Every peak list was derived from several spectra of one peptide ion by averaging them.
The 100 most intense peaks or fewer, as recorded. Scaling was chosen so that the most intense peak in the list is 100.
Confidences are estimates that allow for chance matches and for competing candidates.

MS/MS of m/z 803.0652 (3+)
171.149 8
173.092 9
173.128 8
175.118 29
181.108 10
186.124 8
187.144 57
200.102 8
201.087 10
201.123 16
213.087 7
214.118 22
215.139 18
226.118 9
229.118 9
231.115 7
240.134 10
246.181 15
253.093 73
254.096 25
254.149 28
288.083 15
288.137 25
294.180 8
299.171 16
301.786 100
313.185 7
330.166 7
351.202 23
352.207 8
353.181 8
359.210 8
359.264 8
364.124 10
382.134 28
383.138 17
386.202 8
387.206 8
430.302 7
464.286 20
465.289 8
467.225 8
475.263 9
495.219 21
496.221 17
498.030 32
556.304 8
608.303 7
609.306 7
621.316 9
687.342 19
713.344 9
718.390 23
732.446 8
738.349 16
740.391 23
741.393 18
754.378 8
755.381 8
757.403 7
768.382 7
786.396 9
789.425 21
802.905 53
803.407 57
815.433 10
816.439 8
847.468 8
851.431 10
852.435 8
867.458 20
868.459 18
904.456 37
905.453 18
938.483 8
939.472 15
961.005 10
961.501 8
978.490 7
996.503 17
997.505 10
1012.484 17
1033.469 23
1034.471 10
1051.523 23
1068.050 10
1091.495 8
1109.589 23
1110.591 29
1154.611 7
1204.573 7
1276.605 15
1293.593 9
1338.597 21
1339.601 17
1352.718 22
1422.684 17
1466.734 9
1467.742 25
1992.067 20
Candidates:
  TLGGNIETVAIDGDFDAC(+57.02)QALVK | 99%
Modifications: carbamidomethylation on C18
Monoisotopic mass: 2406.1737 Da
Bond coverage: 11 of 22
Order not fixed by the main ion series: T1-L2, G3-I6, E7-T8, V9-I11, D12-D14, C18-Q19, V22-K23
Assigned peaks: 187.144: a_2, 904.456: y_8, 254.149: b_3-H2O, 1051.523: y_9, 718.390: y_6, 789.425: y_7, 1338.597: y_12, 867.458: b_9-H2O, 868.459: b_9-H2O M+1, 905.453: y_8 M+1, 215.139: b_2, 1339.601: y_12 M+1, 246.181: y_2, 288.083: internal DGD, 939.472: b_10-NH3, 786.396: b_8, 359.264: y_3, 556.304: b_6, 430.302: y_4, 768.382: b_8-H2O, 313.185: internal QAL, 330.166: internal ETV

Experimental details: Source species: Escherichia coli. Acquired with HCD fragmentation.